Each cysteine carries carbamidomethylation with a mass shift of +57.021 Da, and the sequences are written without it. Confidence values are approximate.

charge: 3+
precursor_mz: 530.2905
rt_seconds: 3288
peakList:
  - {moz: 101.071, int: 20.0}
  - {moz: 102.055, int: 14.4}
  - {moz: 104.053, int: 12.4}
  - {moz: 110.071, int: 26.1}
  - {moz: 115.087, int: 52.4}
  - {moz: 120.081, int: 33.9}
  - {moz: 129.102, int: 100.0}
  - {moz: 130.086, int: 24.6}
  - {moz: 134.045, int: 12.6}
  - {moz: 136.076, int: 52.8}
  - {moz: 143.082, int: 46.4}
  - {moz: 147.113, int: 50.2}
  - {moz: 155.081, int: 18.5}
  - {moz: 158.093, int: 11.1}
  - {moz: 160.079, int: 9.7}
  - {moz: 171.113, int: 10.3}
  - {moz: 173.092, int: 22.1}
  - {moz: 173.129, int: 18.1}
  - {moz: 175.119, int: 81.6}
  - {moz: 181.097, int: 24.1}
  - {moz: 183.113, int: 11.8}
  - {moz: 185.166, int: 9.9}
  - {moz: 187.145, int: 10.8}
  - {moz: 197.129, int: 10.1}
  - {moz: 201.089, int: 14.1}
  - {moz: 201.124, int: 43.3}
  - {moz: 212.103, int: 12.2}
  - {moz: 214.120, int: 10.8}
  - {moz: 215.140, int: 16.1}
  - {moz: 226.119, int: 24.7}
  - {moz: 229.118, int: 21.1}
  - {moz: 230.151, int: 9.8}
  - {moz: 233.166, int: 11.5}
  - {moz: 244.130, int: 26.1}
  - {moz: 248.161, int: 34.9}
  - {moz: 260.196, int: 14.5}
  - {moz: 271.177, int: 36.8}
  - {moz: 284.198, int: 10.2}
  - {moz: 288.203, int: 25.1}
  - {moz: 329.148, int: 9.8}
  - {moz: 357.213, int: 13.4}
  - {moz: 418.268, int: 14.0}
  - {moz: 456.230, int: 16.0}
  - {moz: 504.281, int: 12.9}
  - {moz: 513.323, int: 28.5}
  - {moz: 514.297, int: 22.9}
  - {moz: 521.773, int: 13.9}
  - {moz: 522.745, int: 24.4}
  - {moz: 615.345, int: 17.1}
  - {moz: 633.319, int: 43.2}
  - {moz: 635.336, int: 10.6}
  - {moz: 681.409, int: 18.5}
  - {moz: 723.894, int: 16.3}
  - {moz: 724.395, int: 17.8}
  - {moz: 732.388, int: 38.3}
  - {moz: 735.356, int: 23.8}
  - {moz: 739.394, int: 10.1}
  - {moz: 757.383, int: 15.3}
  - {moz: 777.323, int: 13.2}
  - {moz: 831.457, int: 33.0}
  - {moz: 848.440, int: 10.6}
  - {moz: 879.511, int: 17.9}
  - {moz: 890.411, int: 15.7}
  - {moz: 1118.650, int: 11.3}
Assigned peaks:
  147.113 y1 +K
  260.196 y2 +I
  230.151 y4^2 +QA
  1118.650 y10
  723.894 y13^2 +AEQ
  143.082 b2 +AA
  214.120 b3 +A
  129.102 y1-H2O
  130.086 y1-NH3
  615.345 y11-NH3^2
  115.087 a2
  101.071 Imm-Q
  102.055 Imm-E
  724.395 y13^2 13C
Proposed sequence: AAAEQSTTKLEQAIK (highly likely)
Modifications: none; Formula: C67H117N19O25; Calculated monoisotopic mass: 1587.8468 Da; Bond coverage: 6 of 14; Protein: Uncharacterized protein (DPMN_127737, A0A9D4H2K2); Neutral mass: 1587.850 Da; Stretches of unproven order: E4-Q5, S6-E11, Q12-A13

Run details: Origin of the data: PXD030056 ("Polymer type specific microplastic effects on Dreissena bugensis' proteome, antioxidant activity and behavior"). The sample was sourced from Dreissena rostriformis bugensis. Sample conditions: material: digestive gland. The peptides result from digestion with trypsin. Instrument used: Q Exactive HF-X.